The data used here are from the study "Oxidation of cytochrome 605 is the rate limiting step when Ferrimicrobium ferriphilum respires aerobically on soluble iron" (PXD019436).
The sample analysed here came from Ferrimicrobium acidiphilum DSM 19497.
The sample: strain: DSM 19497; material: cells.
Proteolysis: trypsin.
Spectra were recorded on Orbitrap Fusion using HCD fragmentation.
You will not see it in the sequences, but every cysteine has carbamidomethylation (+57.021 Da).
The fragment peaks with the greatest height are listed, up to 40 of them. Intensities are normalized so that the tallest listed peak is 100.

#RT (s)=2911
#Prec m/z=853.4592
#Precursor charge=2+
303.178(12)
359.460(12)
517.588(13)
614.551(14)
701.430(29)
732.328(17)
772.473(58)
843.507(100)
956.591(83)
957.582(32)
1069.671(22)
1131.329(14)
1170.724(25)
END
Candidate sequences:
- GFDSETLLAATAILQR | probable
Modifications: none
Elemental formula: C75H124N20O25
Monoisotopic mass: 1704.9046 Da
Share of listed intensity explained: 80%
Bonds covered: 7 of 15
Source protein: Anaerobic glycerol-3-phosphate dehydrogenase subunit C (glpC3, A0A0D8FSN7)
Organism: Ferrimicrobium acidiphilum
Precursor neutral mass: 1704.904 Da
Fragment assignments: 303.178 -> y2, 701.430 -> y6, 732.328 -> b7-H2O, 772.473 -> y7, 843.507 -> y8, 956.591 -> y9, 1069.671 -> y10, 1170.724 -> y11